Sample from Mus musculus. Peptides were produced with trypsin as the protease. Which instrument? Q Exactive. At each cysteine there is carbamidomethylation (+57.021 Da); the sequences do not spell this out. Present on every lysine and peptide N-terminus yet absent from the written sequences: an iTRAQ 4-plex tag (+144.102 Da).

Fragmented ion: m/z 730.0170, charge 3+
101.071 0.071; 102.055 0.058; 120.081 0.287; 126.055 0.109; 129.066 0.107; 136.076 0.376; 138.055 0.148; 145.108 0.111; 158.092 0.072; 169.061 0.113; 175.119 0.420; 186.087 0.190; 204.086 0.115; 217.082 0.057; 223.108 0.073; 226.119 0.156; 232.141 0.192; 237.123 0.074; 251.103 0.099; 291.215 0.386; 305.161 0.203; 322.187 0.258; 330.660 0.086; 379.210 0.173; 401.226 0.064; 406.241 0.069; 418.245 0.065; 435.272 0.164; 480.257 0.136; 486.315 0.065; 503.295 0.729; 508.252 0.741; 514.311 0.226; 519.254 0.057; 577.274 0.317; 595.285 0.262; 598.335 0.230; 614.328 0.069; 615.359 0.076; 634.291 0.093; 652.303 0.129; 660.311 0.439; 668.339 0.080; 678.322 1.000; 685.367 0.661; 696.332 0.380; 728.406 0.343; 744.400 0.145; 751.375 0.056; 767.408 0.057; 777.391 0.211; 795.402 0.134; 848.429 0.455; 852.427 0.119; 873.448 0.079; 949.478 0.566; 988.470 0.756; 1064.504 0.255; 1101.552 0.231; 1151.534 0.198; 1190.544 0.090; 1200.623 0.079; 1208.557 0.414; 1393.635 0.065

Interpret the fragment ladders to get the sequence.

Neutral mass 2187.029 Da (precursor m/z 730.0170, 3+).

Reading from the C-terminal end, the y series starts at water plus a proton (19.018):
y1 175.119: +156.101 = R
y2 322.187: +147.068 = F
y3 435.272: +113.085 = L/I
y4 598.335: +163.063 = Y
y5 685.367: +87.032 = S
y6 848.429: +163.062 = Y
y7 949.478: +101.049 = T
y8 1064.504: +115.026 = D
y9 1151.534: +87.030 = S
y10 1208.557: +57.023 = G
y12 1393.635: +185.078 = possibly A + N, or G + Q
From the last y ion to the intact peptide (MH+): 794.40 = residues left unassigned

Beginning at a proton (1.007), read the b ions from the N-terminus:
b1 232.141: +231.134 = S with the terminal +144.10
b2 379.210: +147.069 = F
b3 508.252: +129.042 = E
b4 595.285: +87.033 = S
b5 696.332: +101.047 = T
b6 795.402: +99.070 = V
b7 852.427: +57.025 = G

Between the cleavages of b 852.427 and y 1208.557, by the precursor mass: 128.06 = Q

So the match is SFESTVGQGSDTYSYIFR, and its mass works out to 2187.024 Da. The masses do not tell L from I, so that choice is not read from the ladders.

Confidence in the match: 99%
Peak annotations: imm. Q (101.071); imm. E (102.055); imm. F (120.081); imm. Y (136.076); tag ion (145.108); y1-NH3 (158.092); y1 (175.119); internal GQ (186.087); internal ES (217.082); internal YS-CO (223.108); b1 (232.141); internal YS (251.103); y2-NH3 (305.161); y2 (322.187); b2 (379.210); y3-NH3 (418.245); y3 (435.272); a3 (480.257); b3 (508.252); b4-H2O (577.274); b4 (595.285); y4 (598.335); y5-NH3 (668.339); b5-H2O (678.322); y5 (685.367); b5 (696.332); a6 (767.408); b6-H2O (777.391); b6 (795.402); y6 (848.429); b7 (852.427); y7 (949.478); y8 (1064.504); y9 (1151.534); y10-H2O (1190.544); y10 (1208.557); y12 (1393.635)